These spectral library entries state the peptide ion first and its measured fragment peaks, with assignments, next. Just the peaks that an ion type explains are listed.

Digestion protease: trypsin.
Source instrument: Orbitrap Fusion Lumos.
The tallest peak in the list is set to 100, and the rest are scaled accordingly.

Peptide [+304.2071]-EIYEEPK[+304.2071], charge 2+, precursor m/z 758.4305
305.215 = 13 <intact tag>
406.262 = 10 <a1>
434.258 = 48 <b1>
451.321 = 15 <y1>
547.340 = 22 <b2>
548.373 = 100 <y2>
659.405 = 16 <y3-H2O>
677.418 = 12 <y3>
710.403 = 20 <b3>
749.424 = 7 <precursor-H2O 2+>
806.457 = 12 <y4>
839.450 = 40 <b4>
940.497 = 15 <a5>
968.490 = 59 <b5>
969.518 = 24 <y5>
1082.604 = 13 <y6>
Est. probability: 0.99

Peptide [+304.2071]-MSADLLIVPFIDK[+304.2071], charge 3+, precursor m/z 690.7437
197.128 = 1 <VP internal>
217.133 = 17 <PF-CO internal>
245.128 = 17 <PF internal>
305.214 = 4 <intact tag>
358.211 = 3 <PFI internal>
436.254 = 6 <b1>
451.319 = 27 <y1>
462.279 = 14 <y5 2+>
473.237 = 3 <PFID internal>
511.811 = 3 <y6 2+>
523.287 = 3 <b2>
566.346 = 39 <y2>
594.325 = 4 <b3>
679.429 = 30 <y3>
709.349 = 67 <b4>
794.438 = 3 <a5>
822.433 = 100 <b5>
826.497 = 15 <y4>
907.524 = 5 <a6>
923.549 = 56 <y5>
935.517 = 79 <b6>
1020.608 = 2 <a7>
1022.617 = 4 <y6>
1048.600 = 23 <b7>
1147.669 = 6 <b8>
Est. probability: 0.99

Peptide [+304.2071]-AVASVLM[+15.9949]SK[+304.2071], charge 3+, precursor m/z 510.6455
260.674 = 8 <y2-H2O 2+>
305.214 = 10 <intact tag>
311.197 = 5 <y3-CH4SO 2+>
334.192 = 6 <y3-H2O 2+>
343.197 = 9 <y3 2+>
376.251 = 26 <b1>
447.324 = 2 <a2>
451.320 = 38 <y1>
475.320 = 34 <b2>
520.340 = 9 <y2-H2O>
538.352 = 89 <y2>
546.357 = 46 <b3>
605.392 = 7 <a4>
615.378 = 69 <b4-H2O>
621.389 = 40 <y3-CH4SO>
633.389 = 100 <b4>
667.372 = 5 <y3-H2O>
685.387 = 29 <y3>
704.461 = 12 <a5>
714.446 = 31 <b5-H2O>
732.457 = 64 <b5>
734.472 = 13 <y4-CH4SO>
798.470 = 6 <y4>
845.540 = 13 <b6>
Est. probability: 0.99

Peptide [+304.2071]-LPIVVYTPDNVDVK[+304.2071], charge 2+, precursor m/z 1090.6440
211.144 = 4 <PI internal>
305.214 = 21 <intact tag>
310.212 = 11 <PIV internal>
390.303 = 29 <a1>
409.280 = 6 <PIVV internal>
418.298 = 100 <b1>
451.319 = 30 <y1>
515.351 = 3 <b2>
541.224 = 5 <PDNVD internal>
550.387 = 27 <y2>
572.341 = 3 <PIVVY internal>
600.441 = 5 <a3>
628.435 = 24 <b3>
665.415 = 16 <y3>
673.390 = 3 <PIVVYT internal>
699.506 = 5 <a4>
727.503 = 24 <b4>
764.485 = 3 <y4>
798.576 = 2 <a5>
826.570 = 19 <b5>
878.527 = 10 <y5>
989.633 = 9 <b6>
1191.653 = 10 <y8>
1354.720 = 7 <y9>
1355.717 = 12 <y9 iso1>
1453.779 = 3 <y10>
1552.849 = 2 <y11>
1553.856 = 3 <y11 iso1>
1762.988 = 5 <y13>
Est. probability: 0.99